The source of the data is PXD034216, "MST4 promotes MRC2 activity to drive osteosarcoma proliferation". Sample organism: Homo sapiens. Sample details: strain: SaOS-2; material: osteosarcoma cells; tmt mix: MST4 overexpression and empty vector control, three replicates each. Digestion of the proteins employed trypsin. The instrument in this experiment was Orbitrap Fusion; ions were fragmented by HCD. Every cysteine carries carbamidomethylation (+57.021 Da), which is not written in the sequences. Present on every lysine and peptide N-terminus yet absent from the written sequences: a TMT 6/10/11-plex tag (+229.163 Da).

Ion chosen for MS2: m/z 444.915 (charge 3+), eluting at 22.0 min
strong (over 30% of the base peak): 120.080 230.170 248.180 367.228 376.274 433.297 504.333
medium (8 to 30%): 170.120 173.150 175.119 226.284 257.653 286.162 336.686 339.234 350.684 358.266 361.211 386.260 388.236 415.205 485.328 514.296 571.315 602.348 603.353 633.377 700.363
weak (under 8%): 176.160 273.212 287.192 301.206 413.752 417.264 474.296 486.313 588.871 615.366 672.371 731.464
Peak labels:
- 376.27: y1 +K
- 433.30: y2 +G
- 504.33: y3 +A
- 633.38: y4 +E
- 367.23: b1 +H
- 514.30: b2 +F
- 257.65: b2++
- 571.32: b3 +G
- 286.16: b3++
- 700.36: b4 +E
- 350.68: b4++
- 415.21: b5++ +E
- 358.27: y1-H2O
- 615.37: y4-H2O
- 339.23: a1
- 672.37: a4
- 120.08: imm F
- 230.17: intact tag
Candidate peptides: {"HFGEEAGK": "high"}
Modified residues: only the fixed ones
Chemical formula: C54[13C]8H95N13[15N]2O17
Backbone bonds with an ion: 7 of 7
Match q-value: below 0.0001
From protein: Disheveled-associated activator of morphogenesis 1 (DAAM1, Q9Y4D1)
Location: 959-966
Organism: Homo sapiens
Observed mass: 1331.723 Da